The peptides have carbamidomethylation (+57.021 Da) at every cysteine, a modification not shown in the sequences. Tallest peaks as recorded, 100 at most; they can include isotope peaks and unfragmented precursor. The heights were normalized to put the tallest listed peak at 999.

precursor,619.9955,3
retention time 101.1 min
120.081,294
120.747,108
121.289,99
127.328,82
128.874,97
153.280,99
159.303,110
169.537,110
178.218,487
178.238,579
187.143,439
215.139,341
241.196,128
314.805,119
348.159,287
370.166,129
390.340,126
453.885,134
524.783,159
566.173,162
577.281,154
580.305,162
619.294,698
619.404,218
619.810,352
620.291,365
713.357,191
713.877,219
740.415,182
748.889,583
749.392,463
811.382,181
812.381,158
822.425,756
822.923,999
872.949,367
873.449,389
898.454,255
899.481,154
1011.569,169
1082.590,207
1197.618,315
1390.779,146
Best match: ITFAEVDAIFKDFVDK
Probability correct: 0.99
Alternative assignments: -
Elemental formula: C88H132N18O26
Theoretical neutral mass: 1856.9560 Da
Bonds covered: 8 of 15
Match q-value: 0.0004
Explained peaks:
imm. F 120.081
a2 187.143
b2 215.139
internal-FAE 348.159
y12^2 713.357
y13^2 748.889
y13^2 M+1 749.392
y14^2 822.425
y14^2 M+1 822.923
y15^2 872.949
y15^2 M+1 873.449
y7 898.454
y8 1011.569
y9 1082.590
y10 1197.618

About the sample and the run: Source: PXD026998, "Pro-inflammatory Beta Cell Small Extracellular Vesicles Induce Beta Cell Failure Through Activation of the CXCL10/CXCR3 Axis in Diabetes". Taxon: Mus musculus. The sample: strain: MIN6; material: small extracellular vesicles from beta cells; treatment: pro-inflammatory cytokines. The sample was digested using trypsin. Precursors were fragmented using HCD; instrument: Orbitrap Fusion Lumos.